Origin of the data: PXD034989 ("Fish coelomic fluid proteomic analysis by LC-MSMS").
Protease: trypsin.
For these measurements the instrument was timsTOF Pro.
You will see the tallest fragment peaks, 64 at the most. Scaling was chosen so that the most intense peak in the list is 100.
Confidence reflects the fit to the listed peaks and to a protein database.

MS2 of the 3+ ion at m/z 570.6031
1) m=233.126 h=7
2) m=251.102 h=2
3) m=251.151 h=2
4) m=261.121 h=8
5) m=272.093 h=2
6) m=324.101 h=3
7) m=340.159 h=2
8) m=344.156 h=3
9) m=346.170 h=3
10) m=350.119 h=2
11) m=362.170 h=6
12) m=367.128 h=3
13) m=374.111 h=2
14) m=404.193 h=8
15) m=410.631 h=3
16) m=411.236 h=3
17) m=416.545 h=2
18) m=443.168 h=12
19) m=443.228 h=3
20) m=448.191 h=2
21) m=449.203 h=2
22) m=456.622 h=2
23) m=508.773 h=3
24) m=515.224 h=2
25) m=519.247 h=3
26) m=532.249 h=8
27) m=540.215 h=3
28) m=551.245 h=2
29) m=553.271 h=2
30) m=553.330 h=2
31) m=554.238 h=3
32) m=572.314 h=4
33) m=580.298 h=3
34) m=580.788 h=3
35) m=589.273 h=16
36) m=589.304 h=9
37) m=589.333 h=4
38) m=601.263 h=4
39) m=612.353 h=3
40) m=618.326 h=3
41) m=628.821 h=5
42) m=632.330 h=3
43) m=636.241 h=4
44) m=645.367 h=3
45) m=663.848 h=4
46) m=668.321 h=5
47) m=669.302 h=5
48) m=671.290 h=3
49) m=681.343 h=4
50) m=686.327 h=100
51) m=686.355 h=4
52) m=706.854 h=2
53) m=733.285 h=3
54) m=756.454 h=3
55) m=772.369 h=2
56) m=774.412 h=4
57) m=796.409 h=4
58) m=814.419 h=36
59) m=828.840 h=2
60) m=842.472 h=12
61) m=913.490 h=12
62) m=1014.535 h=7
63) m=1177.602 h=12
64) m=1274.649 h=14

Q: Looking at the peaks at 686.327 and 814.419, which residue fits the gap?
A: Measured gap 128.092 versus residue mass 128.095: a match to lysine (K).

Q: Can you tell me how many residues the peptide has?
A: Length: 15 residues.

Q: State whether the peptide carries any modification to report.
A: Yes, the peptide bears carbamidomethylation on C2 and carbamidomethylation on C13.

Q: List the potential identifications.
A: SC(cam)TSPYTVKPGQC(cam)PK
Certainty: 99%

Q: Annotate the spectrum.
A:
686.327: y6
814.419: y7
589.273: y5
1274.649: y11
1177.602: y10
913.490: y8
443.168: int(PGQC(cam))
589.304: y10 2+
404.193: y3
532.249: y4
261.121: int(PY)
1014.535: y9
233.126: int(PY-CO)
362.170: int(PYT)
628.821: y11-H2O 2+
669.302: y6-NH3
681.343: y12 2+
589.333: int(PYTVK)
580.298: y10-H2O 2+
344.156: int(PYT-H2O)
411.236: int(KPGQ)
580.788: y10-NH3 2+
449.203: int(TSPY)
515.224: y4-NH3

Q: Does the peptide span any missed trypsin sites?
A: Missed cleavages: none.

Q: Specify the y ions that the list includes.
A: y3, y4, y5, y6, y7, y8, y9, y10, y11 and y12.

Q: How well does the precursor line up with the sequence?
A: The mass error is -2.2 ppm, as the calculated m/z is 570.6044.

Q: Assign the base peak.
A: The peak at m/z 686.327 is the ion y6, which here means the last 6 residues (PGQCPK), charge 1+.